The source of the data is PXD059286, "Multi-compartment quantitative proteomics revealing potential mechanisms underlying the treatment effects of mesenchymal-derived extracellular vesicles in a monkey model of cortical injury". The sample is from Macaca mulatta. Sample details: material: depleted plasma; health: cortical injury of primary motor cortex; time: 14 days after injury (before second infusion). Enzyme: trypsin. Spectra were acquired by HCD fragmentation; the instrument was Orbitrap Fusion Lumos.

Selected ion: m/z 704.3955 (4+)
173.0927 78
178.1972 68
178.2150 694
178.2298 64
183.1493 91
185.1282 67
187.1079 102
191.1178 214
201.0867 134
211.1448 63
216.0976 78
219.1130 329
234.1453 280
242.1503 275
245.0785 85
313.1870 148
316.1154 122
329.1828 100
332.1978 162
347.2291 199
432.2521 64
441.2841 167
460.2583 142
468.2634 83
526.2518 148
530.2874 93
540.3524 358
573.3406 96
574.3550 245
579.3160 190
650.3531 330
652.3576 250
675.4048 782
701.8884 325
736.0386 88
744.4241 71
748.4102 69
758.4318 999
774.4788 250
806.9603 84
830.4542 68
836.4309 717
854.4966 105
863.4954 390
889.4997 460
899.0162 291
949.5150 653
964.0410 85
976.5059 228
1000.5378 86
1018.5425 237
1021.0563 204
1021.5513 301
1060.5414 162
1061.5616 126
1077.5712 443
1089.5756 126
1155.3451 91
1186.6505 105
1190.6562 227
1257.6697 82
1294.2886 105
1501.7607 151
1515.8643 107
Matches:
1) LAQKVPTADLEHVLPLAEDVTNILSK [confident]
Modified residues: none | Molecular formula: C126H212N32O40 | Explained intensity: 57% | Cleavages seen: 16 of 25 | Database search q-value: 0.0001 | Measured neutral mass: 2813.553 Da | Stretches of unproven order: L1-A2, P6-H12, N22-I23, S25-K26
Peak identities: 758.4318 b14++ | 675.4048 y6 | 889.4997 y8 | 863.4954 b16++ | 540.3524 b5 | 650.3531 y12++ | 701.8884 b13++ | 1021.5513 b19++ isotope | 899.0162 b17++ | 234.1453 y2 | 652.3576 b12++ | 774.4788 y7 | 574.3550 y5 | 1018.5425 y9 | 1021.0563 b19++ | 347.2291 y3 | 441.2841 b4 | 313.1870 b3 | 526.2518 int(PLAED) | 201.0867 int(AE) | 1089.5756 y10 | 316.1154 int(AED) | 1515.8643 b14 | 854.4966 b16-H2O++ | 329.1828 int(TNI) | 183.1493 int(LP-CO) | 1000.5378 y9-H2O | 245.0785 int(ED) | 806.9603 b15++ | 468.2634 b13+++ | 216.0976 int(TN) | 173.0927 int(TA) | 185.1282 b2 | 211.1448 int(LP)
Another precursor seems to contribute: AFIQLWAFDAVK [z=2] - 219.1130 b2 | 332.1978 b3 | 460.2583 b4 | 573.3406 b5 | 579.3160 y5 | 830.4542 b7 | 836.4309 y7 | 949.5150 y8 | 1077.5712 y9 | 1190.6562 y10